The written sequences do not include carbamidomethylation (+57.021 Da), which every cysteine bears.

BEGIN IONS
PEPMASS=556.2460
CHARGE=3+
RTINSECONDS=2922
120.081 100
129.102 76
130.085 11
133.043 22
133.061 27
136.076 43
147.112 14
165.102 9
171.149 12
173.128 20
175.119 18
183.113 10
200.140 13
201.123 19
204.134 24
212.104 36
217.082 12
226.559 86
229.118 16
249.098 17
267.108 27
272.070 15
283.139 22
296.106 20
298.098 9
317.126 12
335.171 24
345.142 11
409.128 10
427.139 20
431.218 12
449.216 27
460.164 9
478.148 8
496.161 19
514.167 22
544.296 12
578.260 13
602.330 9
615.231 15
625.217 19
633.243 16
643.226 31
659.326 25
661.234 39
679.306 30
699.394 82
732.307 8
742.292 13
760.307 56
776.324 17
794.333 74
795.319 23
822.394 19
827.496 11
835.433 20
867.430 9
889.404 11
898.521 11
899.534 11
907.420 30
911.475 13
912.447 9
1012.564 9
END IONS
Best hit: EHCSFVIDTENMGK, probability 99%
Formula: C69H107N19O25S2
Calculated monoisotopic mass: 1665.7127 Da
Intensity explained: 56%
Cleavages seen: 12 of 13
Neutral mass: 1665.716 Da
Residues whose order the peaks leave open: E1-H2
Annotation:
147.11 y1
204.13 y2
335.17 y3
449.22 y4
578.26 y5
679.31 y6
794.33 y7
907.42 y8
267.11 b2
427.14 b3
514.17 b4
661.23 b5
760.31 b6
732.31 b12^2+
129.10 y1-18
130.09 y1-17
776.32 y7-18
889.40 y8-18
249.10 b2-18
409.13 b3-18
496.16 b4-18
643.23 b5-18
742.29 b6-18
633.24 a5
201.12 int. ID-28
217.08 int. DT
229.12 int. ID
298.10 int. HC
345.14 int. TEN
460.16 int. DTEN
120.08 F immonium
133.04 C(cam) immonium

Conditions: Sample organism: Fervidobacterium pennivorans DSM 9078. The sample: strain: DSM 9078; genome: CP003260. Digest: trypsin. The instrument in this experiment was Orbitrap Exploris 480.